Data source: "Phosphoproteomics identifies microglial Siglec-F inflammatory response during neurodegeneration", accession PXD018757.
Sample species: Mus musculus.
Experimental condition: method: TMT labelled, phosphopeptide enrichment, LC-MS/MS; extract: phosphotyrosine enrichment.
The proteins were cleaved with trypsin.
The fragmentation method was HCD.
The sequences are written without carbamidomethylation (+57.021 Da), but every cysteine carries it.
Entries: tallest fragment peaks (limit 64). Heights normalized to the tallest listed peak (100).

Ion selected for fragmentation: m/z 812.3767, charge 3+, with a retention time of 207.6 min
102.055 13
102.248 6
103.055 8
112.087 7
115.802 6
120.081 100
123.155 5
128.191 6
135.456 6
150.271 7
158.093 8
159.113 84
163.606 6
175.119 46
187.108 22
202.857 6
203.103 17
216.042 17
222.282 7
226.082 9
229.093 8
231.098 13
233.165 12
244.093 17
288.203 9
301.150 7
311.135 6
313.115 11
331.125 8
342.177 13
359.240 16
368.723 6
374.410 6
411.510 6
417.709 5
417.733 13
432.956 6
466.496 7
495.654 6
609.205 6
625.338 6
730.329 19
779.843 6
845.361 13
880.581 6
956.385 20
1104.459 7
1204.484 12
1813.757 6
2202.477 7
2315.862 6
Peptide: SVNESLNNLFITEEDY[Phospho]QALR
Estimated confidence: strong
Modifications: phosphorylation on Y16
Chemical formula: C102H160N27O40P
Calculated monoisotopic mass: 2434.1054 Da
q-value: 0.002
Neutral mass: 2434.108 Da
Annotated peaks:
mz,ion
102.055,E immonium
112.087,R-NH3 immonium
120.081,F immonium
158.093,y1-NH3
159.113,a2
175.119,y1
187.108,b2
203.103,int. TE-CO
216.042,Y(ph) immonium
226.082,int. NE-H2O
229.093,int. NN
231.098,int. TE
244.093,int. NE
288.203,y2
301.150,b3
313.115,int. NES-H2O
331.125,int. NES
342.177,int. LNN
359.240,y3
730.329,y5
845.361,y6
956.385,y7-H2O
1204.484,y9